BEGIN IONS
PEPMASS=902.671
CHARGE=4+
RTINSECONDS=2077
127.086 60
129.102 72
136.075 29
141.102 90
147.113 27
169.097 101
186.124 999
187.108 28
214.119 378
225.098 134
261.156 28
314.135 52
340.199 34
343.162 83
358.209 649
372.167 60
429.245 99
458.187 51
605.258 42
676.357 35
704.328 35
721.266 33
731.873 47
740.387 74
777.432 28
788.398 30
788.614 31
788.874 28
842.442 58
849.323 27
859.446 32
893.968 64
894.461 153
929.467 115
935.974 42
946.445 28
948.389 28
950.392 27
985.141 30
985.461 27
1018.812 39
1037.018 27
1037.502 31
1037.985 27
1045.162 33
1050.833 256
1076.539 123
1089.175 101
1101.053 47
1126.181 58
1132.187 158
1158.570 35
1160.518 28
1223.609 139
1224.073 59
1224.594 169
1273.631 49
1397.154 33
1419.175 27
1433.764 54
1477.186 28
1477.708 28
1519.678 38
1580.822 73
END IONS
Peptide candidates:
- NVEDPTDYQVMDKSDYLDQKFFSGENLAPGGK, 0.99
Bonds covered: 20 of 31; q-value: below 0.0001; Protein match: Gliding motility-associated protein GldM (Celly_0757, F0RCB2); Taxon: Cellulophaga lytica
Fragment annotation: 147.113 = y1, 261.156 = y3, 358.209 = y4, 429.245 = y5, 842.442 = y9, 929.467 = y10, 1076.539 = y11, 1223.609 = y12, 676.357 = y13^2+, 740.387 = y14^2+, 935.974 = y17^2+, 1037.018 = y19^2+, 1101.053 = y20^2+, 1158.570 = y21^2+, 1224.073 = y22^2+, 1273.631 = y23^2+, 1419.175 = y25^2+, 946.445 = y25^3+, 1050.833 = y28^3+, 1089.175 = y29^3+, 1132.187 = y30^3+, 214.119 = b2, 343.162 = b3, 458.187 = b4, 129.102 = y1-H2O, 187.108 = y2-NH3, 340.199 = y4-H2O, 731.873 = y14-NH3^2+, 186.124 = a2, 141.102 = internal-AP-CO, 169.097 = internal-AP, 314.135 = internal-DPT, 605.258 = internal-PTDYQ, 704.328 = internal-PTDYQV, 136.075 = Y immonium

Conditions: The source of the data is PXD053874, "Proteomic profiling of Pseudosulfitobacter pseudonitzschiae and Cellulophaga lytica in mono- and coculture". The study covers Cellulophaga lytica and Pseudosulfitobacter pseudonitzschiae. Cells harvested from RMAR agar plates, lysed in SDS/DTT buffer by sonication, digested using protein aggregation capture on microparticles; nano-LC (nLC1000) Orbitrap Exploris 480 data-dependent MS/MS, label-free quantification with MaxQuant. Conditions of this sample: material: cells from agar colonies; medium: RMAR agar (1.2% agar). Peptides were generated by digestion with trypsin. Instrument: Orbitrap Exploris 480, HCD.